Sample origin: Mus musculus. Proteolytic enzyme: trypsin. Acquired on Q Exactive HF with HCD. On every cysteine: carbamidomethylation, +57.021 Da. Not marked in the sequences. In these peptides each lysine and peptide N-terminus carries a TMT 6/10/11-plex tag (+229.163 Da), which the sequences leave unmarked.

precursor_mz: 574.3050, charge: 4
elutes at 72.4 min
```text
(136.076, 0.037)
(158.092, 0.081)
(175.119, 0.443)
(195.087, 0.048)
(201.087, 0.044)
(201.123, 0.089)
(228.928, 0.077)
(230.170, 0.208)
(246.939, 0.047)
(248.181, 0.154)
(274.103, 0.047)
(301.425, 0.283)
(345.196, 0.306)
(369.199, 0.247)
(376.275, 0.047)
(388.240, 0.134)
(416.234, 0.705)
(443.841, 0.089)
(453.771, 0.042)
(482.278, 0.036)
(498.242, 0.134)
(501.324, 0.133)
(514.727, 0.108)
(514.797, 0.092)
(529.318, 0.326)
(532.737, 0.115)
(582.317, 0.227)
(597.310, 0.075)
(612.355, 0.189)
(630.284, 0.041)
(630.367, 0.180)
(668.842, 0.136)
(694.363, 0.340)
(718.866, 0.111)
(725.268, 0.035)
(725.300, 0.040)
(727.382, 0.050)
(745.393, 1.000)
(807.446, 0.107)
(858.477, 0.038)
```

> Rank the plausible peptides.
DALTDLTGDAERLPVEGHR
ID confidence: almost certain, 99%

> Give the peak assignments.
158.092 = y1-NH3+ | 175.119 = y1+ | 195.087 = int. GH | 201.087 = int. AE | 230.170 = intact tag | 274.103 = int. TGD | 345.196 = b1+ | 369.199 = y3+ | 388.240 = a2+ | 416.234 = b2+ | 482.278 = y8++ | 498.242 = y4+ | 501.324 = a3+ | 529.318 = b3+ | 582.317 = y10++ | 597.310 = y5+ | 612.355 = b4-H2O+ | 630.367 = b4+ | 694.363 = y6+ | 718.866 = y13++ | 727.382 = b5-H2O+ | 745.393 = b5+ | 807.446 = y7+ | 858.477 = b6+

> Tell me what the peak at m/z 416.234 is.
m/z 416.234 is b2+: the first 2 residues (DA), charge 1+.

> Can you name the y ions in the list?
y1, y3, y4, y5, y6, y7, y8, y10 and y13.

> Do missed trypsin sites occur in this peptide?
1 found, after R12.